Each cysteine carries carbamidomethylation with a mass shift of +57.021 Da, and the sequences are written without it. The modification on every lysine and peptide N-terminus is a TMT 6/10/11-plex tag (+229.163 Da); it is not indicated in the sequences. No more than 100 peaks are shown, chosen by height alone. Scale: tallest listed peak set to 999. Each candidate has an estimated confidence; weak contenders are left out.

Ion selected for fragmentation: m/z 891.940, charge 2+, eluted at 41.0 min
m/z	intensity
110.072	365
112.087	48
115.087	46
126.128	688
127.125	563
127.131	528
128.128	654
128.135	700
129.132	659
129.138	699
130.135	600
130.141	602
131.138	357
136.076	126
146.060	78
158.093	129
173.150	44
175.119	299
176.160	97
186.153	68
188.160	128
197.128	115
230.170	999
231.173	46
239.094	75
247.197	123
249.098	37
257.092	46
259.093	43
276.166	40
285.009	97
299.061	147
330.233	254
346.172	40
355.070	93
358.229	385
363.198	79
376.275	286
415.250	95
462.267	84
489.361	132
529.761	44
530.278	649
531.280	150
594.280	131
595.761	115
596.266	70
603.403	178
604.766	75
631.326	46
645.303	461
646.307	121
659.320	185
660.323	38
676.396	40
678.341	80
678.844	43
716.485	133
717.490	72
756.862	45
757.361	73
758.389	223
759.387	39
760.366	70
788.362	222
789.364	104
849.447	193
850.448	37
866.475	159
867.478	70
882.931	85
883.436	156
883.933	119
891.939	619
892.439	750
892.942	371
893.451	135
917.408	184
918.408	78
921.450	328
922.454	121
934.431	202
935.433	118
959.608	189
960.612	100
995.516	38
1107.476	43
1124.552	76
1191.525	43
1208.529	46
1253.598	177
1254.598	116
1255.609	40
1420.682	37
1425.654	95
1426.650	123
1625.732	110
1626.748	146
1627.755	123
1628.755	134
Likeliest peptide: QGDEEEW[+3.9949]TIVSTR
Confidence: probable, 90%
Other candidates: n/a
Modifications: oxidation to kynurenine on W7
Molecular formula: C72[13C]4H120N19[15N]O29
Intensity explained: 71%
Backbone bonds with an ion: 12 of 12
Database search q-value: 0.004
Taxon: Mus musculus
Measured neutral mass: 1781.865 Da
What each peak is: 112.09 is immonium R-NH3; 126.13 is reporter ion; 127.13 is reporter ion; 127.13 is reporter ion; 128.13 is reporter ion; 128.14 is reporter ion; 129.13 is reporter ion; 129.14 is reporter ion; 130.14 is reporter ion; 130.14 is reporter ion; 131.14 is reporter ion; 158.09 is y1-NH3; 175.12 is y1; 230.17 is whole tag; 231.17 is whole tag isotope; 276.17 is y2; 330.23 is a1; 346.17 is y3-NH3; 358.23 is b1; 363.20 is y3; 415.25 is b2; 462.27 is y4; 530.28 is b3; 531.28 is b3 isotope; 631.33 is a4; 659.32 is b4; 660.32 is b4 isotope; 676.40 is y6; 760.37 is a5; 788.36 is b5; 789.36 is b5 isotope; 849.45 is y7-NH3; 850.45 is y7-NH3 isotope; 866.48 is y7; 867.48 is y7 isotope; 882.93 is p-H2O^2+; 883.44 is p-NH3^2+; 883.93 is p-NH3^2+ isotope; 891.94 is p^2+; 892.44 is p^2+ isotope; 892.94 is p^2+ 2nd isotope; 893.45 is p^2+ 3rd isotope; 917.41 is b6; 918.41 is b6 isotope; 995.52 is y8; 1107.48 is b7; 1124.55 is y9; 1208.53 is b8; 1253.60 is y10; 1254.60 is y10 isotope; 1255.61 is y10 2nd isotope; 1420.68 is b10; 1425.65 is y12; 1426.65 is y12 isotope

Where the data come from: Organism of origin: Mus musculus. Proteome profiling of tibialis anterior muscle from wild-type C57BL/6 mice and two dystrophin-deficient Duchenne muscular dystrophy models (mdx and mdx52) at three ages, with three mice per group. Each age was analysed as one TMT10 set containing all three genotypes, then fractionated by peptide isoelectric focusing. Sample details: strain: C57BL/6 background; material: tibialis anterior muscle; health: mixed: healthy and Duchenne muscular dystrophy models; multiplexed genotypes: wild type, mdx, mdx52 (3 mice each); fraction: IEF fraction 66. The proteins were cleaved with trypsin. For these measurements the instrument was Q Exactive and fragmentation was done by HCD.